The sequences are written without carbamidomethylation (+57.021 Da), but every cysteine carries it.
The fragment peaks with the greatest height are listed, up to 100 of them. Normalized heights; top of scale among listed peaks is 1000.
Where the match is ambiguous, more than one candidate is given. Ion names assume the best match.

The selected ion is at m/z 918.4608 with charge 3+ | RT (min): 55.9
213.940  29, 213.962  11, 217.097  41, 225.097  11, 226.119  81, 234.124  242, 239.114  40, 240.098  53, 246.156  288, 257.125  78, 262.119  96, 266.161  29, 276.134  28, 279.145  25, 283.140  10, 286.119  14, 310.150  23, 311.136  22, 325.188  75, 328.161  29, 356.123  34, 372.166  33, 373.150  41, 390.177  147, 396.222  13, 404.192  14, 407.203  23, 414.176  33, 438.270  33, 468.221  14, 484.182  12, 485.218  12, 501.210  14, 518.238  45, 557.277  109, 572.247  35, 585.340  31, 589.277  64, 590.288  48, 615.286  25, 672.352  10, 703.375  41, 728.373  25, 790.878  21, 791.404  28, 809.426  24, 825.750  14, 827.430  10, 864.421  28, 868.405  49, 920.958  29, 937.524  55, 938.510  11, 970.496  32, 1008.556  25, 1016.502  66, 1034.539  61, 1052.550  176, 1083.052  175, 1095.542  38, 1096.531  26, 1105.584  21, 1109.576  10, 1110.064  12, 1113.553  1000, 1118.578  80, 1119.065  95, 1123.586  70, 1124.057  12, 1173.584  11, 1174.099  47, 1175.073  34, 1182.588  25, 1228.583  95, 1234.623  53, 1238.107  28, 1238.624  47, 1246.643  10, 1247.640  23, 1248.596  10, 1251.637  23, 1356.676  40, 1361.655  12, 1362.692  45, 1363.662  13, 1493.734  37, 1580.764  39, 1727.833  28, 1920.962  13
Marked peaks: 225.097 -> int SH, 226.119 -> int PQ, 234.124 -> a2, 246.156 -> y2, 257.125 -> int QQ, 262.119 -> b2, 266.161 -> int HK, 276.134 -> int FQ, 325.188 -> int PQV, 328.161 -> int QQA, 372.166 -> b3-H2O, 373.150 -> b3-NH3, 390.177 -> b3, 396.222 -> int APQV, 404.192 -> int FQQ, 438.270 -> int PQVL, 468.221 -> int SHKD, 501.210 -> b4-NH3, 518.238 -> b4, 557.277 -> y11^2+, 572.247 -> b5-NH3, 585.340 -> int PQVLF, 589.277 -> b5, 590.288 -> y6, 703.375 -> y7, 790.878 -> y15^2+, 864.421 -> y16^2+, 920.958 -> y17^2+, 970.496 -> y18^2+, 1016.502 -> y10, 1034.539 -> y19^2+, 1083.052 -> y20^2+, 1095.542 -> y11-H2O, 1096.531 -> y11-NH3, 1109.576 -> y21-H2O^2+, 1110.064 -> y21-NH3^2+, 1113.553 -> y11, 1118.578 -> y21^2+, 1174.099 -> y22-NH3^2+, 1182.588 -> y22^2+, 1228.583 -> y12, 1238.107 -> y23-NH3^2+, 1246.643 -> y23^2+, 1356.676 -> y13, 1493.734 -> y14, 1580.764 -> y15, 1727.833 -> y16
First choice: NFQQAPQVLFSHKDPPSELAGTDAR - near certain, 99%
Share of listed intensity explained: 73%
Backbone bonds with an ion: 17 of 24
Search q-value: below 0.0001
Protein: Arp2/3 complex 34 kDa subunit (DPMN_062582, A0A9D4C9Z3)
Species: Dreissena polymorpha
Precursor neutral mass: 2752.361 Da
Order taken from the database: N1-F2, P16-E18, A20-D23, A24-R25

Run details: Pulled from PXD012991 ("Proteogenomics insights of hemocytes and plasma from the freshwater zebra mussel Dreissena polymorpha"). organism=Dreissena polymorpha. Peptides were generated by digestion with trypsin. Spectrometer: Q Exactive.